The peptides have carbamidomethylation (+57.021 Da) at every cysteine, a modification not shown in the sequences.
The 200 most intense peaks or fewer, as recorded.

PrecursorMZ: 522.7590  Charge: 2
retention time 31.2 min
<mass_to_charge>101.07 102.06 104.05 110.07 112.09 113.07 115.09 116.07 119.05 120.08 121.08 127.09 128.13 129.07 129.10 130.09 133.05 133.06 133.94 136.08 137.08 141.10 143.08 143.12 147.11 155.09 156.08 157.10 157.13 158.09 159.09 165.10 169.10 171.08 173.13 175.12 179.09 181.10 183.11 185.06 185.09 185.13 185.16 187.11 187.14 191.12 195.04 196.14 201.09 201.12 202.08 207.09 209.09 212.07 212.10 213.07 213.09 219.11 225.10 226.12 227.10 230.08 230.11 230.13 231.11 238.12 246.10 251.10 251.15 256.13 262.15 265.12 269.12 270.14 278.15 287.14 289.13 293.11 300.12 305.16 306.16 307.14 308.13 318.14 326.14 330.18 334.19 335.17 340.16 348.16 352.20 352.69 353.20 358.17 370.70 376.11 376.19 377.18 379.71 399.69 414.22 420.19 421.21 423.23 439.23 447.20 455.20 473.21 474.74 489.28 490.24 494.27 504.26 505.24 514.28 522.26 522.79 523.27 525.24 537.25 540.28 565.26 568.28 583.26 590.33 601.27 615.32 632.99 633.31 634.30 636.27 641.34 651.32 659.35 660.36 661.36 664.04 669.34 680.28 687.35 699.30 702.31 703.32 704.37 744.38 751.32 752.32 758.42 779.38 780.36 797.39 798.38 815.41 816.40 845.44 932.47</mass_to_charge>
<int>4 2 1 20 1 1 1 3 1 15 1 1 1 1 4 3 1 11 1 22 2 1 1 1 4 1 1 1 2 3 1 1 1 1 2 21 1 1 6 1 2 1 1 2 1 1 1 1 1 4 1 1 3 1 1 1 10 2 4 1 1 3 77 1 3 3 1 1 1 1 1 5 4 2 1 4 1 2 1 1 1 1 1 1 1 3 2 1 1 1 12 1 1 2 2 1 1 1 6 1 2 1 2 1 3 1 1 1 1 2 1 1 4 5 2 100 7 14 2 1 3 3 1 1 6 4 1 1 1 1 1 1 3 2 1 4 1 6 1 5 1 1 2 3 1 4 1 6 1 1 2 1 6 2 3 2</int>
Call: TLHSTFQPN (confidence 99%)
Chemical formula: C46H69N13O15 | Calculated mass: 1043.5036 Da | Mass error: -0.2 ppm | Bonds covered: 6 of 8 | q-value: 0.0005 | Measured neutral mass: 1043.503 Da | Termini: one end was not made by the enzyme
Marked peaks: 133.06 -> y1; 230.11 -> y2; 358.17 -> y3; 505.24 -> y4; 352.20 -> b3; 439.23 -> b4; 540.28 -> b5; 687.35 -> b6; 815.41 -> b7; 212.10 -> y2-H2O; 213.09 -> y2-NH3; 340.16 -> y3-H2O; 334.19 -> b3-H2O; 421.21 -> b4-H2O; 669.34 -> b6-H2O; 335.17 -> b6-H2O^2; 797.39 -> b7-H2O; 798.38 -> b7-NH3; 399.69 -> b7-NH3^2; 187.14 -> a2; 659.35 -> a6; 207.09 -> internal HS-H2O; 225.10 -> internal HS; 226.12 -> internal QP; 251.15 -> internal LH; 377.18 -> internal TFQ; 473.21 -> internal HSTF; 101.07 -> imm. Q; 110.07 -> imm. H; 120.08 -> imm. F; 121.08 -> imm. F 13C; 231.11 -> y2 13C; 660.36 -> a6 13C

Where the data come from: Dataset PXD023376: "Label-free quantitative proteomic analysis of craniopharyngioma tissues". Sample: Homo sapiens. Conditions of this sample: material: tumor tissue; clinical group: papillary craniopharyngioma. Digested with trypsin. The instrument was Q Exactive Plus, and the fragmentation method was HCD.